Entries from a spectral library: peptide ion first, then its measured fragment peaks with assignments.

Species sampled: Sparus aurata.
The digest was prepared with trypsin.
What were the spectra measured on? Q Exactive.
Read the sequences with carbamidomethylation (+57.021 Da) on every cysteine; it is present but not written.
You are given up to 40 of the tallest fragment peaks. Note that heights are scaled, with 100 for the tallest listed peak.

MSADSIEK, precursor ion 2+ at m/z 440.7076
70.066 21
72.081 36
74.061 10
84.045 12 E-H2O immonium
84.081 28 K-NH3 immonium
86.097 100 L/I immonium
88.040 11 D immonium
101.071 8
102.055 10 E immonium
104.053 50 M immonium
110.072 9
115.087 5
120.081 17
129.102 31 y1-H2O
130.086 18 y1-NH3
136.076 14
146.064 12
147.113 22 y1
173.129 8
175.119 10
180.102 17
191.085 12 a2
199.180 6
201.123 9
234.144 8
250.118 21
255.144 5
258.144 7 y2-H2O
272.172 5
276.155 7 y2
278.113 5
444.281 6
476.272 6 y4
487.263 13
515.776 5
529.775 8
601.349 10
618.343 7
662.334 5 y6
749.366 7 y7
Certainty: 99%